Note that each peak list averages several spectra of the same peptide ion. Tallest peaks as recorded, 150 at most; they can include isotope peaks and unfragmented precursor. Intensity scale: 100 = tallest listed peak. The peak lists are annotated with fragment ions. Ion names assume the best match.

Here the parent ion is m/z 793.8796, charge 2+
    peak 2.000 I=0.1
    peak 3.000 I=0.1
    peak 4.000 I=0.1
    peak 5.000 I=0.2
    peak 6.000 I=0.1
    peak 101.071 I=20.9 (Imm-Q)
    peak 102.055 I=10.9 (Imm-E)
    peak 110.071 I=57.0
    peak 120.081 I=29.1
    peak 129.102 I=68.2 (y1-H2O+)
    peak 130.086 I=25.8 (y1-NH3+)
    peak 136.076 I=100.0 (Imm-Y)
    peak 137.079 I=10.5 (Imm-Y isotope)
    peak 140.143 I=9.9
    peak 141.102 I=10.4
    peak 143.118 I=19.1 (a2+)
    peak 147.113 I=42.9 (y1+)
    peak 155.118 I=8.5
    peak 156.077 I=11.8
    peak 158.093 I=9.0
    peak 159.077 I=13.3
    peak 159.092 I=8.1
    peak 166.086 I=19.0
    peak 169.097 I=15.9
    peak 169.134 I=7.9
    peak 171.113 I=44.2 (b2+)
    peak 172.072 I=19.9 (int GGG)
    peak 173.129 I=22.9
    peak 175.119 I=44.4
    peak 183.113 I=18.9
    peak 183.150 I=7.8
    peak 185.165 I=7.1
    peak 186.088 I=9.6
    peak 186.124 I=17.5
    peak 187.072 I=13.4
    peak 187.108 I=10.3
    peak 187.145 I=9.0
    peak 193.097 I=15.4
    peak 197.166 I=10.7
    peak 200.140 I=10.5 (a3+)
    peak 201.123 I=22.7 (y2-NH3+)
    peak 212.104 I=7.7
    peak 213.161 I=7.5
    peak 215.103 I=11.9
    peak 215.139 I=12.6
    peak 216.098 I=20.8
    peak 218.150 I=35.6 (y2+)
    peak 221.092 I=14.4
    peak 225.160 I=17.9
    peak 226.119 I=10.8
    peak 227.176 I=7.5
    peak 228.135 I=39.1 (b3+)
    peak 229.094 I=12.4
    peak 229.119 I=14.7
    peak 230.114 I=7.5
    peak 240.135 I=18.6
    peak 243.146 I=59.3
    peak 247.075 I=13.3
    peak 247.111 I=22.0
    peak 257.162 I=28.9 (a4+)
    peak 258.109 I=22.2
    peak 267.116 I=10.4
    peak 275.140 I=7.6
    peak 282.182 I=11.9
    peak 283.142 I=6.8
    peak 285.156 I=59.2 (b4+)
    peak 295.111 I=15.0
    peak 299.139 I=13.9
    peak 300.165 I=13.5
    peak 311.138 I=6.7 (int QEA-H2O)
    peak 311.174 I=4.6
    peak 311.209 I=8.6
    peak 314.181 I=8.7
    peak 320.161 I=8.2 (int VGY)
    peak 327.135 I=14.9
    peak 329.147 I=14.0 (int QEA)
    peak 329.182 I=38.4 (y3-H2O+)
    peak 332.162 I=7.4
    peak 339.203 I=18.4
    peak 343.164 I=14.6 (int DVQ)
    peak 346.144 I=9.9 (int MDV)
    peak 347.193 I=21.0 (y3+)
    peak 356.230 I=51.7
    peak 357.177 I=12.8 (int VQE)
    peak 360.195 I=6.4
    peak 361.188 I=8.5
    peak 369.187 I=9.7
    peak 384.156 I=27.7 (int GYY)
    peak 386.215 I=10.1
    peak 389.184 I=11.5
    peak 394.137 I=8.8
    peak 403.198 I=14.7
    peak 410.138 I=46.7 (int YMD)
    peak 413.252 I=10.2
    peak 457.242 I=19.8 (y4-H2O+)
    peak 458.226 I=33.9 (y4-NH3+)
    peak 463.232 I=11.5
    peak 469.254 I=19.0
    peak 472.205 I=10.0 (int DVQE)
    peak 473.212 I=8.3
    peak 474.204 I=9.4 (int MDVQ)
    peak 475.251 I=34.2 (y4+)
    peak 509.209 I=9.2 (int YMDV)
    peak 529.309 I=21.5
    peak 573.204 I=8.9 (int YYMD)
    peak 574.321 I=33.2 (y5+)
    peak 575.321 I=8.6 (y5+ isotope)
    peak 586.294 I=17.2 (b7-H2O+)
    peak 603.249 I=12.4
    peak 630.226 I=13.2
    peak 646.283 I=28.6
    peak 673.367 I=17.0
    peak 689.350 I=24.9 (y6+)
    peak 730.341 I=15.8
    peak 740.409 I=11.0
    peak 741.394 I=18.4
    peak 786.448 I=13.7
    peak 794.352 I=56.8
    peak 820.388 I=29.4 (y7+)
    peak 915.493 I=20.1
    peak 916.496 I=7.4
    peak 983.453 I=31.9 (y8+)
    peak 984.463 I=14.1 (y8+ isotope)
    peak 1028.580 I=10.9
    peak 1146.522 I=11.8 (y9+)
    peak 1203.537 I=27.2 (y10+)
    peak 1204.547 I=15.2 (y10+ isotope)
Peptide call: LGGGVGYYMDVQEAK
Estimated probability: 99%
Lower-ranked matches: -
Modified residues: none | Chemical formula: C70H107N17O23S | Intensity explained: 47% | Bond coverage: 13 of 14 | Order not shown by the fragments: L1-G2

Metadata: Derived from Escherichia coli. The fragments were produced by HCD.